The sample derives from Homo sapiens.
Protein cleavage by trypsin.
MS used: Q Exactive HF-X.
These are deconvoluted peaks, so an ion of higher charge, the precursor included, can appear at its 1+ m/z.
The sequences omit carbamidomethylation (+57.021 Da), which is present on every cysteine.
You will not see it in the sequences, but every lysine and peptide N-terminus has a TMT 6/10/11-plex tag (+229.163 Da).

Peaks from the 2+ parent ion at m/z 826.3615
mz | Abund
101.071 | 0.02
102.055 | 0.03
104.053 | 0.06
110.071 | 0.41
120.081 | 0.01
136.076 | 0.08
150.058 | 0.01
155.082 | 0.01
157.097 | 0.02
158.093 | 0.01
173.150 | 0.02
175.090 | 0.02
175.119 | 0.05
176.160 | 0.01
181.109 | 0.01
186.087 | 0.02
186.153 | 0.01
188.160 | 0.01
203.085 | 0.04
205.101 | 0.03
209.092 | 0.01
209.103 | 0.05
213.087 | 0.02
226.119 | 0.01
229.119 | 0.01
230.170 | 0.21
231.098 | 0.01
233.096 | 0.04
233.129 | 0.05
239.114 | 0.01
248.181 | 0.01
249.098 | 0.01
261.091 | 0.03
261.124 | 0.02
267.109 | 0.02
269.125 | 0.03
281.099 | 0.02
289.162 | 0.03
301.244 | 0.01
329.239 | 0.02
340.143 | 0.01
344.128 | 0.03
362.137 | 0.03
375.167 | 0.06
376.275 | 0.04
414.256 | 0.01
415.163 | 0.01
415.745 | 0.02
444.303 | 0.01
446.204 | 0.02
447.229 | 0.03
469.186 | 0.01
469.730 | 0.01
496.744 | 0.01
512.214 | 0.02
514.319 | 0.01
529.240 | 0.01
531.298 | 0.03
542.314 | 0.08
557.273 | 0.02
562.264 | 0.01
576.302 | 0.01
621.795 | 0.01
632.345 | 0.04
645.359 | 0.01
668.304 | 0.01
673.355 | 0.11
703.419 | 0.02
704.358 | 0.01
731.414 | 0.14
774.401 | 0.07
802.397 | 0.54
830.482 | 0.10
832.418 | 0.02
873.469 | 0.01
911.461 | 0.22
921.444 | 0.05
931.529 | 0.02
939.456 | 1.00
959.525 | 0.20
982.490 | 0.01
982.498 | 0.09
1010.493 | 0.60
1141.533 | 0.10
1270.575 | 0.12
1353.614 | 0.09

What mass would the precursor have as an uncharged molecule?
The calculation (m/z − 1.00728) × 2 returns 1650.708 Da.

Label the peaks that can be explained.
150.06  y1
281.10  y2
414.26  b2
542.31  b3
673.36  b4
802.40  b5
939.46  b6
1010.49  b7
1141.53  b8
1270.58  b9
921.44  b6-H2O
496.74  b7-H2O++
562.26  b8-H2O++
1353.61  b10-H2O
514.32  a3
645.36  a4
774.40  a5
911.46  a6
982.50  a7
175.09  AM-CO internal
181.11  HA-CO internal
203.09  AM internal
205.10  TM-CO internal
209.10  HA internal
213.09  ET-H2O internal
231.10  ET internal
233.10  TM internal
239.11  EH-CO internal
249.10  EH-H2O internal
261.09  ME internal
267.11  EH internal
340.14  HAM internal
344.13  MET-H2O internal
362.14  MET internal
469.19  MEHA internal
101.07  immonium Q
102.06  immonium E
104.05  immonium M
110.07  immonium H
230.17  cleaved tag

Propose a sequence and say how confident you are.
PSQMEHAMETMM
Assignment confidence: confident, 99%

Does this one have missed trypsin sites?
None.

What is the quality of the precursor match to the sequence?
The deviation from the calculated m/z of 826.3611 is +0.5 ppm.

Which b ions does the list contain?
b2, b3, b4, b5, b6, b7, b8 and b9.

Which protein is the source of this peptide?
Protein S100-A10 (S100A10, P60903), residues 2 to 13.